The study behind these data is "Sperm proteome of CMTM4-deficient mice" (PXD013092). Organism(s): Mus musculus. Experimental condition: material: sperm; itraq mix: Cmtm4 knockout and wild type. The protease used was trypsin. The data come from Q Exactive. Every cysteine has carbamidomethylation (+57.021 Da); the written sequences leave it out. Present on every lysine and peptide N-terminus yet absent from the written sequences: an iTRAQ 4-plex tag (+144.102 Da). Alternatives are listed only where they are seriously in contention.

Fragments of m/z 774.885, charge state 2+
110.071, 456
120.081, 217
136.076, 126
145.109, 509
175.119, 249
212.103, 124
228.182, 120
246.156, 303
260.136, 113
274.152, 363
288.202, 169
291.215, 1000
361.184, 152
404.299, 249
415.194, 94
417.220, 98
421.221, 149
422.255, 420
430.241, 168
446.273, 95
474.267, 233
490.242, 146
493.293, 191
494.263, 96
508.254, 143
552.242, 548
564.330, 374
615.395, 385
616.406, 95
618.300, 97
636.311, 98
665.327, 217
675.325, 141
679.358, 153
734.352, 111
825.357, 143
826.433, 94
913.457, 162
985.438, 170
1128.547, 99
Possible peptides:
- EFSQSFDAAMK	99%
Mods: only the fixed ones
Chemical formula: C63[13C]6H105N15[15N]2O21S
Explained intensity: 53%
Cleavages seen: 10 of 10
From protein: Ubiquitin carboxyl-terminal hydrolase isozyme L5 (Uchl5, Q9WUP7)
Location: 116-126
Measured neutral mass: 1547.755 Da
Assignments: 291.215 is y1+, 422.255 is y2+, 493.293 is y3+, 564.330 is y4+, 679.358 is y5+, 826.433 is y6+, 913.457 is y7+, 1128.547 is y9+, 274.152 is b1+, 421.221 is b2+, 508.254 is b3+, 636.311 is b4+, 985.438 is b7+, 490.242 is b3-H2O+, 618.300 is b4-H2O+, 246.156 is a1+, 120.081 is immonium F, 145.109 is tag ion